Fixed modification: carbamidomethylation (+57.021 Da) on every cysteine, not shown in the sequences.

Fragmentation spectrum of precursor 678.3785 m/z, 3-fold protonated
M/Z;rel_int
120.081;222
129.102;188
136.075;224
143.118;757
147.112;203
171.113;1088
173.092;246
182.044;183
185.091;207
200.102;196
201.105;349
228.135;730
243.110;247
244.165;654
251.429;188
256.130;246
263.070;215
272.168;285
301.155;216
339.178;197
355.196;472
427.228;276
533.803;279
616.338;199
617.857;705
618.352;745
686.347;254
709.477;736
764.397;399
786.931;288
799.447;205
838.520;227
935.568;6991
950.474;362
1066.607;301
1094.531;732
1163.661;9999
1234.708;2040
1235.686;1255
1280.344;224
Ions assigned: 147.112 is y(1) +K, 244.165 is y(2) +P, 709.477 is y(6), 838.520 is y(7) +E, 935.568 is y(8) +P, 1066.607 is y(9) +M, 533.803 is y(9)^2, 1163.661 is y(10) +P, 1234.708 is y(11) +A, 617.857 is y(11)^2, 171.113 is b(2) +VA, 686.347 is b(7), 799.447 is b(8) +I, 129.102 is y(1)-H2O, 786.931 is y(14)-NH3^2, 355.196 is b(4)-H2O, 143.118 is a(2), 173.092 is int(AT), 200.102 is int(AQ), 228.135 is int(NI), 243.110 is int(QN), 427.228 is int(AQNI)
Candidates: {"VATTAQNIAPMPEIRPVPK": "very high"}
Formula: C90H153N25O26S | Precursor error: -0.1 ppm | Share of listed intensity explained: 81% | Bond coverage: 10 of 18 | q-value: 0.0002 | Source protein: Uncharacterized protein LOC113503390 (LOC113503390, A0A7E5WL96) | Neutral mass: 2032.114 Da | Residues whose order the peaks leave open: V1-A2, T3-N7, I14-V17

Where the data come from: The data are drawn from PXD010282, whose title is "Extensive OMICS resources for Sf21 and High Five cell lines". Organisms in this study: Spodoptera frugiperda and Trichoplusia ni. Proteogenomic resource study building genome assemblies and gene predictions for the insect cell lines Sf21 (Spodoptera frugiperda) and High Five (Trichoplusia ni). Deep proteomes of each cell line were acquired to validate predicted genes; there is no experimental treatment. The sample: strain: High Five; material: cells; extract: tryptic peptides, high pH reversed-phase prefractionated; method: MaxQuant Andromeda peak list, HCD FTMS. The protease used was trypsin. Fragment m/z values are singly charged equivalents where a charge could be assigned, and as recorded otherwise.